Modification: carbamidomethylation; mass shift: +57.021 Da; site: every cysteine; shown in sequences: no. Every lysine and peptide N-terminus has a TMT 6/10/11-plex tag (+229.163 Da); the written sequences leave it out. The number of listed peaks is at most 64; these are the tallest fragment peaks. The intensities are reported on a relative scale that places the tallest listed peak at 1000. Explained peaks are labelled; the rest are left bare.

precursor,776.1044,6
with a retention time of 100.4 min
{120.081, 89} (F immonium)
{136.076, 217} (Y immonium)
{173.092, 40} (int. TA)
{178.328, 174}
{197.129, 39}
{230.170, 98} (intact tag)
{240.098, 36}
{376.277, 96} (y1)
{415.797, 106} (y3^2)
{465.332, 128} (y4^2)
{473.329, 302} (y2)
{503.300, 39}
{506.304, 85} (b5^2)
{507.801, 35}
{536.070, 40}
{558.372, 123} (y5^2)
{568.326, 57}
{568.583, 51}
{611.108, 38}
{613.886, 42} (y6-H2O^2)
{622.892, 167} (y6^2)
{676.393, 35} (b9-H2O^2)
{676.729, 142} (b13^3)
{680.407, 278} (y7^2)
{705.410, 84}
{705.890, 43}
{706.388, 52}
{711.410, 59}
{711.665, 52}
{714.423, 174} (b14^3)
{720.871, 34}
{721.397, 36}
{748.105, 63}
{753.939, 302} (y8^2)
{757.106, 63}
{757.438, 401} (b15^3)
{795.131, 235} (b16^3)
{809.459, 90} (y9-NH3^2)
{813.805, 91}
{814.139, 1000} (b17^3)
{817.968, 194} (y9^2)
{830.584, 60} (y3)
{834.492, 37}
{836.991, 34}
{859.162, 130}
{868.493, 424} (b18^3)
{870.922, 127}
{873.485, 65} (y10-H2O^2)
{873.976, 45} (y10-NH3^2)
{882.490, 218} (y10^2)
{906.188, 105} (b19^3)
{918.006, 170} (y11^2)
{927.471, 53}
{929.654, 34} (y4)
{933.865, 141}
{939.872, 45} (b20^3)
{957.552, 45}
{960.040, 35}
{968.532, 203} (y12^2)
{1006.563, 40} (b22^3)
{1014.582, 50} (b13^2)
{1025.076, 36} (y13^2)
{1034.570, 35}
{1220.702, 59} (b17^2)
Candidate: TAHKN[Deamidated]GSTLKETAIELGYLTAEQFDEWVKPK
P(correct): 95%
Calculated monoisotopic mass: 4650.5923 Da | Precursor mass error: -2.1 ppm | Matched intensity: 77% | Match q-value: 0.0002 | Protein: Fumarate hydratase, mitochondrial (FH, P07954) | Order not shown by the fragments: T1-N5, G6-A13

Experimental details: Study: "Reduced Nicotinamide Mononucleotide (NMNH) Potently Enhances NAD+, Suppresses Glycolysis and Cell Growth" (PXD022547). The material is from Homo sapiens. Experimental condition: material: cultured cells. Digestion: trypsin. Peptides were fragmented with HCD and the spectra were recorded on Orbitrap Fusion Lumos.